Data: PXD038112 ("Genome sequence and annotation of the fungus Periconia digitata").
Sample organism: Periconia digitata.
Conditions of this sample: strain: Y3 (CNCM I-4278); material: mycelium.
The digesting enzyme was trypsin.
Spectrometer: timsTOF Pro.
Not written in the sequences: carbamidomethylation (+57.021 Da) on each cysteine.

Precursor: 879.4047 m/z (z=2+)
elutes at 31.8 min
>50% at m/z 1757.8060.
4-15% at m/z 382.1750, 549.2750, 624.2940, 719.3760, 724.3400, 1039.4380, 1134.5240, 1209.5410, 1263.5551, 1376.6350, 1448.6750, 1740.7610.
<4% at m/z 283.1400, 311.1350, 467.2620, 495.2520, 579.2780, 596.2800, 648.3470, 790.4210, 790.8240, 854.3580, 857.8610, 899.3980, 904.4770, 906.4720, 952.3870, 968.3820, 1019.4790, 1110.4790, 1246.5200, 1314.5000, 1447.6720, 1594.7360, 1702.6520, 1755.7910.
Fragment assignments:
| m/z | ion |
|---|---|
| 549.2750 | y4 |
| 648.3470 | y5 |
| 719.3760 | y6 |
| 790.4210 | y7 |
| 904.4770 | y8 |
| 1019.4790 | y9 |
| 1134.5240 | y10 |
| 1263.5551 | y11 |
| 1376.6350 | y12 |
| 1447.6720 | y13 |
| 724.3400 | y13++ |
| 1594.7360 | y14 |
| 311.1350 | b2 |
| 382.1750 | b3 |
| 495.2520 | b4 |
| 624.2940 | b5 |
| 854.3580 | b7 |
| 968.3820 | b8 |
| 1039.4380 | b9 |
| 1110.4790 | b10 |
| 1209.5410 | b11 |
| 1246.5200 | y11-NH3 |
| 283.1400 | a2 |
| 467.2620 | a4 |
| 1757.8060 | prec |
Possible sequences:
* YFAIEDDNAAVCLTR, near certain, 99%
Modifications: only the fixed ones
Theoretical neutral mass: 1756.8090 Da
Precursor error: -8.1 ppm
Intensity explained: 90%
Bonds covered: 11 of 14
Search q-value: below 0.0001
Protein match: PPM-type phosphatase domain-containing protein (PDIGIT_LOCUS12939, A0A9W4UPK7)
Residues: 554-568
Order taken from the database: C12-R15